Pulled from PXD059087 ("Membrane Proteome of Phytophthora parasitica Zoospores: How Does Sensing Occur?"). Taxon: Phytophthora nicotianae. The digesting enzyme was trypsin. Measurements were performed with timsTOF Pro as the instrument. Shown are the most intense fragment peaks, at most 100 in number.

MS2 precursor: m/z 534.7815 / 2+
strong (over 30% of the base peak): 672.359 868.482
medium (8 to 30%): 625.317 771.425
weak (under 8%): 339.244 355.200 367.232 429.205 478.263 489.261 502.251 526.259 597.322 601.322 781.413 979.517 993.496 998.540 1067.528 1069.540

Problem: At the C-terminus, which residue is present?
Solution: Lysine [K].

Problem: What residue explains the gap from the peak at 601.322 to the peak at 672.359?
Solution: The gap comes to 71.037. The residue that fits is alanine (A), residue mass 71.037.

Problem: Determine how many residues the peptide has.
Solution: Residues: 10.

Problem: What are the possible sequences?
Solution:
  AEPVAVEEPK (99%)

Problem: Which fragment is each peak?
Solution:
868.482  y8
672.359  y6
771.425  y7
625.317  PVAVEE internal
601.322  y5
502.251  y4
979.517  y9-H2O
355.200  y3-H2O

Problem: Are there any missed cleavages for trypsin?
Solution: No missed sites.

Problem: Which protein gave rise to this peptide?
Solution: PX domain-containing protein (L917_00637, W2M056), residues 81 to 90; number of other genes with the same peptide: 3.

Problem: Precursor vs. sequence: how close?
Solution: The deviation from the calculated m/z of 534.7822 is -1.3 ppm.